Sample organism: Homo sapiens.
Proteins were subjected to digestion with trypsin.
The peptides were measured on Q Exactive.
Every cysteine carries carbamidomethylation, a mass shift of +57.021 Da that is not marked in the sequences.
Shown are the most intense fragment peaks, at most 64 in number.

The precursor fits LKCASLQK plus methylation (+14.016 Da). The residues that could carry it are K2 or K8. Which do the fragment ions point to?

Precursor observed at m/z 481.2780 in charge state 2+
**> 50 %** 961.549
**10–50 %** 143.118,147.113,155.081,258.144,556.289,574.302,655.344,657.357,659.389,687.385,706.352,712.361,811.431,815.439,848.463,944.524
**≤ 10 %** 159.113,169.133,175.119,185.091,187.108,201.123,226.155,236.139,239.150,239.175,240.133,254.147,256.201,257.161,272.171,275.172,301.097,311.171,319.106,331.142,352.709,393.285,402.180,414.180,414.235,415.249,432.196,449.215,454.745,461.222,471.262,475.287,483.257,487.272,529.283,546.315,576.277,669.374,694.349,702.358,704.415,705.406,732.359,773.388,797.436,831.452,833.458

LK(+14.02)CASLQK, with K2 as the site. The observation of b_6+ at 687.385, y_6+ at 706.352 and b_7+ at 815.439 is consistent with K2 and inconsistent with K8.

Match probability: 90%
Assignments: y_1+ 147.113 | b_2-NH3+ 239.175 | b_2+ 256.201 | y_2-H2O+ 257.161 | y_2-NH3+ 258.144 | y_2+ 275.172 | internal CAS-H2O 301.097 | internal CAS 319.106 | y_4+ 475.287 | b_4+ 487.272 | b_5-H2O+ 556.289 | b_5+ 574.302 | a_6+ 659.389 | b_6-H2O+ 669.374 | b_6+ 687.385 | y_6+ 706.352 | b_7-H2O+ 797.436 | b_7+ 815.439 | y_7+ 848.463 | precursor+ 961.549